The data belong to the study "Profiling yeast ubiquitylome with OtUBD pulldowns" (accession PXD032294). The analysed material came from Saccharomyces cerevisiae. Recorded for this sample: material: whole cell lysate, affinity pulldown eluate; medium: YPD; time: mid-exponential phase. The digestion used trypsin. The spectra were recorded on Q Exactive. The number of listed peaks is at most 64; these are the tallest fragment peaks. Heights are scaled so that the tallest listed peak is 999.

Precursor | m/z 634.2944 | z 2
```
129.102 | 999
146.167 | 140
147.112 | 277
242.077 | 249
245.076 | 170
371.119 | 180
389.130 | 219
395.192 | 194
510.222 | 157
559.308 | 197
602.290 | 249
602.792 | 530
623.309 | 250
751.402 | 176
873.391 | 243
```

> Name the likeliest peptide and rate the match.
1) GSDEQKIDTM[Oxidation]K (near certain)

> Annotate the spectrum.
mz,ion
147.112,y1 +K
395.192,y3 +TM[Oxidation]
510.222,y4 +D
623.309,y5 +I
751.402,y6 +K
389.130,b4
873.391,b8
129.102,y1-18
559.308,y5-64
242.077,b3-18
371.119,b4-18
602.290,precursor-64(2+)
245.076,int(DE)

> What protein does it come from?
Coatomer subunit beta (SEC26, P41810), residues 35 to 45.

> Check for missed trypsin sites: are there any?
1, namely after K6.

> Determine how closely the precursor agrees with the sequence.
Against the calculated m/z of 634.2954, the error is -1.5 ppm.

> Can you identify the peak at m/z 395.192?
m/z 395.192 = y3; the last 3 residues (TMK), charge 1+.